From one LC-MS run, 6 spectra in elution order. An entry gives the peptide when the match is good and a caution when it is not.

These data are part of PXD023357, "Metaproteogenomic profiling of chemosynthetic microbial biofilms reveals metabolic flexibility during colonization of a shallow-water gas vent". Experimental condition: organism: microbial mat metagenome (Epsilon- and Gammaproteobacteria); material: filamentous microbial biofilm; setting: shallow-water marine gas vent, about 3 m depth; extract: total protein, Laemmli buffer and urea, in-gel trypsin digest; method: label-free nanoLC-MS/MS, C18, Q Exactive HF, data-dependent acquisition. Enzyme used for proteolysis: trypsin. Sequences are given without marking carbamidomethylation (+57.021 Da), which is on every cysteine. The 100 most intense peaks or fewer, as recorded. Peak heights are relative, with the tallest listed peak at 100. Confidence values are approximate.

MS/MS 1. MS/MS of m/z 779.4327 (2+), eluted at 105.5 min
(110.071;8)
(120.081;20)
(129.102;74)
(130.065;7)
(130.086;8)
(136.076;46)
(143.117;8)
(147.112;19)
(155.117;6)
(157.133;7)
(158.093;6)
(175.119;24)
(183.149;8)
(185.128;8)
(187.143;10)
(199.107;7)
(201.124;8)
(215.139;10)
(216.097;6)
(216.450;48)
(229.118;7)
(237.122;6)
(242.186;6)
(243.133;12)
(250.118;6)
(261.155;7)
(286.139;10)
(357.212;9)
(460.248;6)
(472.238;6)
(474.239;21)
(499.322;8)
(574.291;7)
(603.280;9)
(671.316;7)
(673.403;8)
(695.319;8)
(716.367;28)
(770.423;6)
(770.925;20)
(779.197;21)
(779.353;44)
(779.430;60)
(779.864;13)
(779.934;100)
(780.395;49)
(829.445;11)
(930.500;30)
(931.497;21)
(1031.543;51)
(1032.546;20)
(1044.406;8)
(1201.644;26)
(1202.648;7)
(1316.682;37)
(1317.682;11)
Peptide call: unknown

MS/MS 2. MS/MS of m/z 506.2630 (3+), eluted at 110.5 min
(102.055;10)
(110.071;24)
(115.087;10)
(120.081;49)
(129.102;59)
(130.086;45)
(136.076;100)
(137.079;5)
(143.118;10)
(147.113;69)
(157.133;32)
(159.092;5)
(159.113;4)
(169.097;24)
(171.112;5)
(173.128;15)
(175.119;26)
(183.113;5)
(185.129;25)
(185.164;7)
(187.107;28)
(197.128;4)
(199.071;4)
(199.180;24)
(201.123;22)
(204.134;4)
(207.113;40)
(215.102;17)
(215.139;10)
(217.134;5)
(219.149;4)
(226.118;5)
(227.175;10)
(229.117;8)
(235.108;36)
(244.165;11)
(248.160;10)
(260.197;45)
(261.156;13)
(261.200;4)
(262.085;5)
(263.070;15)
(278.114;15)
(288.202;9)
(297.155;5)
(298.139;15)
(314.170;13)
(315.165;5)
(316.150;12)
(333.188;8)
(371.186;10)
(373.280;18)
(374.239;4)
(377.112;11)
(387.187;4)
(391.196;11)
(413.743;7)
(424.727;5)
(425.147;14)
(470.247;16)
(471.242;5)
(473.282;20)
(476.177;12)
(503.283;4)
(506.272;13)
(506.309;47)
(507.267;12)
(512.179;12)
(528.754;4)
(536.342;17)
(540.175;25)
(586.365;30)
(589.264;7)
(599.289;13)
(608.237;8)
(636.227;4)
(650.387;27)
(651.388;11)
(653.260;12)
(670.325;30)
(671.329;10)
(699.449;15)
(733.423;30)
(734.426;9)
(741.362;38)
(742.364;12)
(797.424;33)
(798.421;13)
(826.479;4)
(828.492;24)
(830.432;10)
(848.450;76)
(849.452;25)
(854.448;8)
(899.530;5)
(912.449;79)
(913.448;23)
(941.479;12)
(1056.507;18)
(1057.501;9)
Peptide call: YALLDSLAAEHSAR
Reliability: 85%
Also possible: YALIDSLAAEHSAR [10%]
Monoisotopic mass: 1515.7682 Da
Cleavages seen: 10 of 13
Stretches of unproven order: Y1-A2, S12-A13
What each peak is for the first candidate:
- immonium E, 102.055
- immonium H, 110.071
- immonium Y, 136.076
- immonium Y isotope, 137.079
- y1, 175.119
- a2, 207.113
- b2, 235.108
- internal LDS-18, 298.139
- internal LDS, 316.150
- y3, 333.188
- y7^2, 371.186
- internal DSLA, 387.187
- y4, 470.247
- y9^2, 471.242
- y10^2, 528.754
- y5, 599.289
- y6, 670.325
- y6 isotope, 671.329
- y7, 741.362
- y7 isotope, 742.364
- y8, 854.448
- y9, 941.479
- y10, 1056.507

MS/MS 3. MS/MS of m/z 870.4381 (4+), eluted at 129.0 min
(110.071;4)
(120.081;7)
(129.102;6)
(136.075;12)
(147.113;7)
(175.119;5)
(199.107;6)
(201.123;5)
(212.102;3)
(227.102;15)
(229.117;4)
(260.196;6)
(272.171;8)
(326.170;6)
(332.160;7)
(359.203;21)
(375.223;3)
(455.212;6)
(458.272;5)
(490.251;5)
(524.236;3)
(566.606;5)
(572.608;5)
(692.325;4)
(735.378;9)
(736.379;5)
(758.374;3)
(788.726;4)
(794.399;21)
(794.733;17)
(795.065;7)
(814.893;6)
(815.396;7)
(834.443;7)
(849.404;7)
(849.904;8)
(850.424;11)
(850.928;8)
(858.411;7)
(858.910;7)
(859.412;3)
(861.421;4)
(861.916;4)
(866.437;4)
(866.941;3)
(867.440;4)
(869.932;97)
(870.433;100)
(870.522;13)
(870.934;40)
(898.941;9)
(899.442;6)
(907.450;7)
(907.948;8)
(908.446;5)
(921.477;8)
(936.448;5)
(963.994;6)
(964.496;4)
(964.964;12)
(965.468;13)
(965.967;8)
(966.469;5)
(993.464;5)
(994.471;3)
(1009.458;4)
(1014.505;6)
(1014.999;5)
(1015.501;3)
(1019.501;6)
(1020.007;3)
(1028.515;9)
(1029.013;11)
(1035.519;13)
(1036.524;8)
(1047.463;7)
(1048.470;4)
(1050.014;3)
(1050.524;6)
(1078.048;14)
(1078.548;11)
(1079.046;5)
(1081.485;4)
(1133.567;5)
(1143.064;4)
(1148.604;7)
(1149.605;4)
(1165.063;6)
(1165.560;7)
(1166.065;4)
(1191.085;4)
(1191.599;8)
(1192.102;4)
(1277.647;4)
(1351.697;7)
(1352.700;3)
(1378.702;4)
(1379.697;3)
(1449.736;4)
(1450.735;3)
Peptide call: RAAEYM[+15.9949]THAPLGSLNSVGGVATEINSVNYVSPR with an M+2 precursor
Reliability: 95%
Monoisotopic mass: 3475.7154 Da
Cleavages seen: 17 of 32
Stretches of unproven order: R1-A9, P10-N15, V17-G18, N28-Y29
What each peak is:
- immonium H, 110.071
- immonium Y, 136.075
- y1, 175.119
- internal SL, 201.123
- y2, 272.171
- y3, 359.203
- y4, 458.272
- b9^2, 524.236
- b16^3, 572.608
- b13-18^2, 692.325
- y6, 735.378
- y6 isotope, 736.379
- b15^2, 814.893
- b15^2 isotope, 815.396
- y7, 834.443
- b16-18^2, 849.404
- b16-17^2, 849.904
- b16^2, 858.411
- b16^2 isotope, 858.910
- b16^2 2nd isotope, 859.412
- p^4, 869.932
- b17-18^2, 898.941
- b17-18^2 isotope, 899.442
- y8, 921.477
- b18^2, 936.448
- b19^2, 964.964
- b19^2 isotope, 965.468
- b19^2 2nd isotope, 965.967
- b19^2 3rd isotope, 966.469
- b20^2, 1014.505
- b20^2 isotope, 1014.999
- b20^2 2nd isotope, 1015.501
- y9, 1035.519
- y9 isotope, 1036.524
- b9, 1047.463
- b9 isotope, 1048.470
- b21^2, 1050.014
- b21^2 isotope, 1050.524
- y10, 1148.604
- y10 isotope, 1149.605
- b23^2, 1165.063
- b23^2 isotope, 1165.560
- b23^2 2nd isotope, 1166.065
- y11, 1277.647
- y12, 1378.702
- y12 isotope, 1379.697
- y13, 1449.736
- b14-64, 1450.735

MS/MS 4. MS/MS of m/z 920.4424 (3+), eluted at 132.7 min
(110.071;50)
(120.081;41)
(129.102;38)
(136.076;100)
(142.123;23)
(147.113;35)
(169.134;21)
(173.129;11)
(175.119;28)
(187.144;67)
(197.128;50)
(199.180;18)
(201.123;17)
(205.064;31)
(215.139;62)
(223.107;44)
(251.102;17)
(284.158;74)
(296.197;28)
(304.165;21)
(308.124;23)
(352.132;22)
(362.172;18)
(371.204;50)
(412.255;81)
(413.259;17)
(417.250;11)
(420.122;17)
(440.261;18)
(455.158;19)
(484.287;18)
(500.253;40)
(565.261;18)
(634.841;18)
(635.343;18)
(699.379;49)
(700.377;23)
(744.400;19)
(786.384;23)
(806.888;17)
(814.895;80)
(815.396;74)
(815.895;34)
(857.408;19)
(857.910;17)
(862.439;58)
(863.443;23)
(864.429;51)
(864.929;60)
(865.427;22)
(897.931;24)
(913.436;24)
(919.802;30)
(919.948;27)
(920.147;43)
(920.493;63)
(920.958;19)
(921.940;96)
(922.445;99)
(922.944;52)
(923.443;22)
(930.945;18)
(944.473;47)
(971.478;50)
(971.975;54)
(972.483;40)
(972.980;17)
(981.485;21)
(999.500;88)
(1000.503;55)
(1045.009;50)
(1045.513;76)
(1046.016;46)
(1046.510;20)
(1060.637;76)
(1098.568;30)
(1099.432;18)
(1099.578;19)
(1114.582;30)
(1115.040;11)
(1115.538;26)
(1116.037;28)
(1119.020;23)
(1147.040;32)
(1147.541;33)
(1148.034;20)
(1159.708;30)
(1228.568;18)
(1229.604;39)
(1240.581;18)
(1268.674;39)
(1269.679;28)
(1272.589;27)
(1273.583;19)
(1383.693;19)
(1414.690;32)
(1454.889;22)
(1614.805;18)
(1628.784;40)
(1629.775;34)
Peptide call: ITSYGM[+15.9949]FVDVGGMDGLVHYSQISHK with an M+2 precursor
Reliability: 99%
Monoisotopic mass: 2756.2938 Da
Cleavages seen: 17 of 24
Stretches of unproven order: I1-T2, G5-M6, V8-D9, G12-M13, G15-L16, S20-Q21, S23-H24
What each peak is:
- immonium H, 110.071
- immonium F, 120.081
- y1-18, 129.102
- immonium Y, 136.076
- y1, 147.113
- internal IS-28, 173.129
- a2, 187.144
- b2-18, 197.128
- internal IS, 201.123
- internal GM[+15.9949], 205.064
- b2, 215.139
- internal SY-28, 223.107
- internal SY, 251.102
- b3-18, 284.158
- internal SYG, 308.124
- internal GM[+15.9949]F, 352.132
- internal FVD, 362.172
- y3, 371.204
- internal SYGM[+15.9949], 455.158
- y4, 484.287
- y8^2, 500.253
- y11^2, 634.841
- y11^2 isotope, 635.343
- y6, 699.379
- y6 isotope, 700.377
- y14^2, 786.384
- y15^2, 814.895
- y15^2 isotope, 815.396
- y15^2 2nd isotope, 815.895
- y7, 862.439
- y7 isotope, 863.443
- y16^2, 864.429
- y16^2 isotope, 864.929
- y16^2 2nd isotope, 865.427
- y17-17^2, 913.436
- y18^2, 971.478
- y18^2 isotope, 971.975
- y18^2 2nd isotope, 972.483
- y18^2 3rd isotope, 972.980
- y8-18, 981.485
- y8, 999.500
- y8 isotope, 1000.503
- y19^2, 1045.009
- y19^2 isotope, 1045.513
- y19^2 2nd isotope, 1046.016
- y19^2 3rd isotope, 1046.510
- y9, 1098.568
- y9 isotope, 1099.578
- y21-64^2, 1115.040
- y21-64^2 isotope, 1115.538
- y21-64^2 2nd isotope, 1116.037
- y21^2, 1147.040
- y21^2 isotope, 1147.541
- y21^2 2nd isotope, 1148.034
- y22^2, 1228.568
- y11, 1268.674
- y11 isotope, 1269.679
- y12, 1383.693
- y15, 1628.784
- y15 isotope, 1629.775

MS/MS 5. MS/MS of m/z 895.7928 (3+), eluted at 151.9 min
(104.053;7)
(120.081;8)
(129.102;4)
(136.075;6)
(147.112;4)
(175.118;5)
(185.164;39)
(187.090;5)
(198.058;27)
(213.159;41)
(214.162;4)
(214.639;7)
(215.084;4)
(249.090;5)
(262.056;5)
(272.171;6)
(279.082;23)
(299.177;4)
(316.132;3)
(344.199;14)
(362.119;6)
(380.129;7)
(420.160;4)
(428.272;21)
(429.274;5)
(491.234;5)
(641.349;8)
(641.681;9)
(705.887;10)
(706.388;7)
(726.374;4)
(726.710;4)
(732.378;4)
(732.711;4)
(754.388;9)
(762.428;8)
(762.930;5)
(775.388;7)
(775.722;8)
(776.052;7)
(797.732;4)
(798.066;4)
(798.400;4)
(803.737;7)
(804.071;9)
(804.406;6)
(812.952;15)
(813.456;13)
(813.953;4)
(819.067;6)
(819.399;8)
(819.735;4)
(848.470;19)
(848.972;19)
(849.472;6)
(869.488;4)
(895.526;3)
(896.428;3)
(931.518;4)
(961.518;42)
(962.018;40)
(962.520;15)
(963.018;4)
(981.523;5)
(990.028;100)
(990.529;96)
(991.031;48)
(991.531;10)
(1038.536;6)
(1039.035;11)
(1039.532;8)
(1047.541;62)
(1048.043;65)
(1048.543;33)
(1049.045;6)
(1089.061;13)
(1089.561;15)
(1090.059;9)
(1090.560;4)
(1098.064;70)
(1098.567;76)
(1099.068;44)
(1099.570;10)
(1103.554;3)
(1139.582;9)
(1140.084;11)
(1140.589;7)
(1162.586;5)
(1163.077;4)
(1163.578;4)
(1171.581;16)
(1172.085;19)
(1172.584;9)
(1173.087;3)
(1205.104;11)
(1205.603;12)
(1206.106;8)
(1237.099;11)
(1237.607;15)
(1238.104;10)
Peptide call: VIMM[+15.9949]TN[+0.9840]GPDATIGEILEVNLERPR
Reliability: 90%
Monoisotopic mass: 2684.3513 Da
Cleavages seen: 9 of 23
Stretches of unproven order: V1-I2, P8-E21
What each peak is:
- immonium M, 104.053
- y1, 175.118
- a2, 185.164
- b2, 213.159
- b2 isotope, 214.162
- y3^2, 214.639
- internal M[+15.9949]T, 249.090
- y2, 272.171
- internal MM[+15.9949], 279.082
- b3, 344.199
- internal MM[+15.9949]T-18, 362.119
- internal MM[+15.9949]T, 380.129
- y3, 428.272
- y3 isotope, 429.274
- b4, 491.234
- y17^2, 961.518
- y17^2 isotope, 962.018
- y17^2 2nd isotope, 962.520
- y17^2 3rd isotope, 963.018
- y18-17^2, 981.523
- y18^2, 990.028
- y18^2 isotope, 990.529
- y18^2 2nd isotope, 991.031
- y18^2 3rd isotope, 991.531
- y19-18^2, 1038.536
- y19-17^2, 1039.035
- y19-17^2 isotope, 1039.532
- y19^2, 1047.541
- y19^2 isotope, 1048.043
- y19^2 2nd isotope, 1048.543
- y19^2 3rd isotope, 1049.045
- y20-18^2, 1089.061
- y20-18^2 isotope, 1089.561
- y20-18^2 2nd isotope, 1090.059
- y20-18^2 3rd isotope, 1090.560
- y20^2, 1098.064
- y20^2 isotope, 1098.567
- y20^2 2nd isotope, 1099.068
- y20^2 3rd isotope, 1099.570
- y21-64^2, 1139.582
- y21-64^2 isotope, 1140.084
- y21-64^2 2nd isotope, 1140.589
- y21-18^2, 1162.586
- y21^2, 1171.581
- y21^2 isotope, 1172.085
- y21^2 2nd isotope, 1172.584
- y21^2 3rd isotope, 1173.087
- y22-64^2, 1205.104
- y22-64^2 isotope, 1205.603
- y22-64^2 2nd isotope, 1206.106
- y22^2, 1237.099
- y22^2 isotope, 1237.607
- y22^2 2nd isotope, 1238.104

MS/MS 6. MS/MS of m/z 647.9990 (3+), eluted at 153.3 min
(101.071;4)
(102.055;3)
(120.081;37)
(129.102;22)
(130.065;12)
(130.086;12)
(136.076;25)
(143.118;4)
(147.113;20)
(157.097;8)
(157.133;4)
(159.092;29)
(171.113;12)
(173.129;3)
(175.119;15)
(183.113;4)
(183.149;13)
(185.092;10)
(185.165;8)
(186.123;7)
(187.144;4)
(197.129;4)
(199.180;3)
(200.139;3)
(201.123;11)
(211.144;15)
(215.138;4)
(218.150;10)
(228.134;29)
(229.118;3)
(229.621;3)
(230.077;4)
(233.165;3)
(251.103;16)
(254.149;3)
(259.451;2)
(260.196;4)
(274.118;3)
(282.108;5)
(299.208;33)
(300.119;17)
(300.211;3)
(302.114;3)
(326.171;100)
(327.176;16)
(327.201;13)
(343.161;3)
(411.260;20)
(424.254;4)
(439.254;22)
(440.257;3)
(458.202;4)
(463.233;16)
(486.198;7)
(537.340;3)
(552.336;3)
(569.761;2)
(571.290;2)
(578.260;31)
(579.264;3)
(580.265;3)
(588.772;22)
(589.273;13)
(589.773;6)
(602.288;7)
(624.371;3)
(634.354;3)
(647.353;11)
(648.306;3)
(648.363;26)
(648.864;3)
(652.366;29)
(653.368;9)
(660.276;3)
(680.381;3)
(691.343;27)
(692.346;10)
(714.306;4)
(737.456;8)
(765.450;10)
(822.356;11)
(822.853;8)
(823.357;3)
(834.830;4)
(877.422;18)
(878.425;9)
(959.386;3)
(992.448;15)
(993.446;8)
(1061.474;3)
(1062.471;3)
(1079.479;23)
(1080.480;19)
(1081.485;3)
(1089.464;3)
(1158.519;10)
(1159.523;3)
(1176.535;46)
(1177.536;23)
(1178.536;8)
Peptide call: IGGVPLDIPSDWLDNMAK with an M+1 precursor
Reliability: 99%
Monoisotopic mass: 1939.9713 Da
Cleavages seen: 15 of 17
Stretches of unproven order: I1-G2, N15-M16
What each peak is:
- y1-18, 129.102
- y1-17, 130.086
- a2, 143.118
- y1, 147.113
- internal GV, 157.097
- immonium W, 159.092
- b2, 171.113
- internal PL-28, 183.149
- internal PS, 185.092
- internal VP, 197.129
- a3, 200.139
- y2-17, 201.123
- internal PL, 211.144
- y2, 218.150
- b3, 228.134
- internal LD, 229.118
- internal DN, 230.077
- internal GVP, 254.149
- internal DW-28, 274.118
- internal PSD-18, 282.108
- a4, 299.208
- internal PSD, 300.119
- a4 isotope, 300.211
- internal DW, 302.114
- internal PLD, 326.171
- internal PLD isotope, 327.176
- b4, 327.201
- internal LDN, 343.161
- b5, 424.254
- internal PLDI, 439.254
- internal PLDI isotope, 440.257
- y4, 463.233
- internal PSDW, 486.198
- b6, 537.340
- y5, 578.260
- y5 isotope, 579.264
- y10^2, 588.772
- y10^2 isotope, 589.273
- y10^2 2nd isotope, 589.773
- a7, 624.371
- b7-18, 634.354
- b7, 652.366
- b7 isotope, 653.368
- y6, 691.343
- y6 isotope, 692.346
- internal PSDWLD, 714.306
- a8, 737.456
- b8, 765.450
- y7, 877.422
- y7 isotope, 878.425
- y8, 992.448
- y8 isotope, 993.446
- y9-18, 1061.474
- y9-18 isotope, 1062.471
- y9, 1079.479
- y9 isotope, 1080.480
- y9 2nd isotope, 1081.485
- y10-18, 1158.519
- y10-18 isotope, 1159.523
- y10, 1176.535
- y10 isotope, 1177.536
- y10 2nd isotope, 1178.536